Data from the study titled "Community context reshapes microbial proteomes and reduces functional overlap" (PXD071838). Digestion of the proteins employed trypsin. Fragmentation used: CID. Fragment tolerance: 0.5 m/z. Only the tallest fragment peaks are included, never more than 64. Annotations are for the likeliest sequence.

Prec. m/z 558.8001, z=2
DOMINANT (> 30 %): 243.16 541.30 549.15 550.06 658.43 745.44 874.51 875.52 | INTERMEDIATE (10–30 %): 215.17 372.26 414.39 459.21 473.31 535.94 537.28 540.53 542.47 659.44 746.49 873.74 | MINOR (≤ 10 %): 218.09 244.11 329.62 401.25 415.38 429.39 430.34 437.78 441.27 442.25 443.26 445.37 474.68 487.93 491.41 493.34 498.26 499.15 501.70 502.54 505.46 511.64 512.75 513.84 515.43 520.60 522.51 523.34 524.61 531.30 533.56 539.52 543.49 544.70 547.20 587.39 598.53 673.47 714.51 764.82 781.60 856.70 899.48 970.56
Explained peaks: 218.09 y2+ +AK; 414.39 y4+ +PV; 658.43 y6+ +PF; 745.44 y7+ +S; 874.51 y8+ +E; 437.78 y8++; 243.16 b2+ +LE; 372.26 b3+ +E; 459.21 b4+ +S; 899.48 b8+; 970.56 b9+ +A; 441.27 b4-H2O+; 215.17 a2+; 550.06 prec-H2O++; 415.38 y4+ isotope; 659.44 y6+ isotope; 746.49 y7+ isotope; 875.52 y8+ isotope
Top hit: LEESPFPVAK
How sure: 99%
Not ruled out: none close
Calculated mass: 1115.5863 Da
Mass error: -0.6 ppm
Share of listed intensity explained: 56%
Backbone bonds with an ion: 6 of 9
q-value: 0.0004
Source protein: CDP-glycerol glycerophosphotransferase (SAMN02745229_03540, A0A1M6DJ28)
Protein positions: 364-373
Taxon: Butyrivibrio fibrisolvens
Residues whose order the peaks leave open: L1-E2, P5-F6, P7-V8